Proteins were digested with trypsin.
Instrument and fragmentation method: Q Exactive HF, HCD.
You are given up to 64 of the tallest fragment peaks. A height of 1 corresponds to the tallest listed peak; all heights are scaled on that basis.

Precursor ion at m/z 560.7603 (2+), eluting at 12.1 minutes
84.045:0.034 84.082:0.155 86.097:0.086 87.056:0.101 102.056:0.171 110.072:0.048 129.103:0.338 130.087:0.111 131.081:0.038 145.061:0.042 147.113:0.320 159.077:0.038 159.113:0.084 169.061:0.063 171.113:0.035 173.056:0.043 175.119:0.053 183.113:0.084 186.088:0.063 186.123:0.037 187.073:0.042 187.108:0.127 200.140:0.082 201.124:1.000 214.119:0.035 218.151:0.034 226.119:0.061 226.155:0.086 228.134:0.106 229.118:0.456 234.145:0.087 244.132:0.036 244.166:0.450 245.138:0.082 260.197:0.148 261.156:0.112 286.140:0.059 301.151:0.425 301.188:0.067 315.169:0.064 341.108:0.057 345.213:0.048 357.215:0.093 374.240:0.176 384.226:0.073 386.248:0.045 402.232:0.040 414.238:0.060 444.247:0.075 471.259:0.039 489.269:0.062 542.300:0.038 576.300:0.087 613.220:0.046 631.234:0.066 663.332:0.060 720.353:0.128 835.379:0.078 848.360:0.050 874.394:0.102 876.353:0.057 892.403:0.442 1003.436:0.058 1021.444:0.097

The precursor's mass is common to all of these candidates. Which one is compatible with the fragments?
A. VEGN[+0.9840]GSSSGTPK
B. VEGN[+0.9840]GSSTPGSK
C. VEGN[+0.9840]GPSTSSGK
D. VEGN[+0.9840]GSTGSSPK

Best fit: A
Ion matches (b and y): 13 for A, 11 for B, 8 for C and 10 for D.

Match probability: 99%
What each peak is:
y1 147.113
y2 244.166
y3 345.213
y4 402.232
y5 489.269
y6 576.300
y7 663.332
y8 720.353
y9 835.379
y10 892.403
y11 1021.444
b2 229.118
b3 286.140
y1-H2O 129.103
y1-NH3 130.087
y2-H2O 226.155
y4-H2O 384.226
y5-H2O 471.259
y10-H2O 874.394
y11-H2O 1003.436
a2 201.124
internal-GT-CO 131.081
internal-GS 145.061
internal-GT 159.077
internal-EG-H2O 169.061
internal-GN[+0.9840] 173.056
internal-EG 187.073
imm E-H2O 84.045
imm K-NH3 84.082
imm E 102.056